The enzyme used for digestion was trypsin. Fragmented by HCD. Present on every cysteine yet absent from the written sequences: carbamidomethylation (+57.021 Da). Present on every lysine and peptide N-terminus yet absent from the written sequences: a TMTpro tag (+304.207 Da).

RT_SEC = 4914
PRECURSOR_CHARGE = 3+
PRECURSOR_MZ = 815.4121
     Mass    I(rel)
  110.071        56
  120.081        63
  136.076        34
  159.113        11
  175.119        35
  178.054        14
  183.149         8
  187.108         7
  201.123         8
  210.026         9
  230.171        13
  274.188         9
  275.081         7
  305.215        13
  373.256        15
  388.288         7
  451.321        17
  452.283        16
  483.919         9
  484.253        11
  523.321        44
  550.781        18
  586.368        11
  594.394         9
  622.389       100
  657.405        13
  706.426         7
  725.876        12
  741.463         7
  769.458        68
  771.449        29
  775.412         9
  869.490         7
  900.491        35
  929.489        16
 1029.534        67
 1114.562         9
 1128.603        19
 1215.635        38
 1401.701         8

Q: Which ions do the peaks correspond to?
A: y1 (175.119) | y2 (274.188) | y3 (373.256) | y5 (586.368) | y6 (657.405) | y7 (771.449) | y8 (900.491) | y9 (1029.534) | y10 (1128.603) | y11 (1215.635) | y13 (1401.701) | b1 (452.283) | b2 (523.321) | b3 (622.389) | b4 (769.458) | b5 (929.489) | a3 (594.394) | a4 (741.463) | internal-SV-CO (159.113) | internal-SV (187.108) | internal-CN (275.081) | imm F (120.081) | tag ion (305.215)

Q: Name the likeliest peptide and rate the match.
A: FAVFCNGESVEENANVVVR
Chance of being right: 99%
Other possibilities: none in contention